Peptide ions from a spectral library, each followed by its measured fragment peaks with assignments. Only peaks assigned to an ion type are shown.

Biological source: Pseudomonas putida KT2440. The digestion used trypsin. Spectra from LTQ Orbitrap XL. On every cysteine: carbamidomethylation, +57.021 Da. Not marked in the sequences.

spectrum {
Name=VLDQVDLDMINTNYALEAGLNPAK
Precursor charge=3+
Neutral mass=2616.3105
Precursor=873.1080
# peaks
983.55; 999 <y10> | 315.20; 934 <y3> | 799.43; 813 <y8> | 670.39; 746 <y7> | 599.35; 736 <y6> |
912.52; 734 <y9> | 185.17; 513 <a2> | 1146.61; 440 <y11> | 213.16; 435 <b2> | 429.24; 310 <y4> |
1029.48; 305 <b9> | 216.10; 186 <internal-NT> | 898.45; 182 <b8> | 1142.57; 180 <b10>
}
Probability correct: 0.99

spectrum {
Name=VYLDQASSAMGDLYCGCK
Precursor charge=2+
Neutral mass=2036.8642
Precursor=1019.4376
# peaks
1348.53; 999 <y12> | 263.14; 891 <b2> | 972.39; 804 <y8> | 1103.42; 616 <y9> | 235.14; 612 <a2> |
1419.57; 587 <y13> | 524.20; 576 <y4> | 1261.50; 436 <y11> | 1174.47; 432 <y10> | 800.34; 328 <y6> |
687.26; 259 <y5> | 1662.64; 252 <y15> | 364.16; 126 <y3> | 357.18; 63 <internal-LDQ> | 491.25; 63 <b4> |
244.09; 52 <internal-DQ>
}
Probability correct: 0.99

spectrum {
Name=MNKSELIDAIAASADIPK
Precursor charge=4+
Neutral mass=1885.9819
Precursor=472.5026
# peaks
244.17; 999 <y2> | 630.34; 327 <y6> | 466.23; 219 <b8^2> | 1002.49; 216 <b9> | 701.38; 152 <y7> |
772.42; 116 <y8> | 147.11; 112 <y1> | 543.31; 87 <y5> | 226.15; 82 <y2-H2O> | 703.34; 82 <b6> |
159.08; 80 <internal-AS> | 274.10; 74 <internal-SAD> | 357.25; 43 <y3> | 501.75; 38 <b9^2> | 300.16; 22 <internal-IDA> |
229.12; 19 <internal-ID> | 931.46; 19 <b8>
}
Probability correct: 0.99

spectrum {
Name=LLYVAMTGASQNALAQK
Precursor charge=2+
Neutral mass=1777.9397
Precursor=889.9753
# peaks
987.52; 999 <y10> | 1088.56; 946 <y11> | 1290.65; 942 <y13> | 390.24; 827 <b3> | 227.17; 817 <b2> |
136.08; 620 <Y immonium> | 1219.60; 574 <y12> | 859.46; 432 <y8> | 199.18; 423 <a2> | 346.21; 338 <y3> |
129.10; 165 <y1-H2O> | 447.26; 148 <internal-LYVA> | 930.49; 72 <y9>
}
Probability correct: 0.99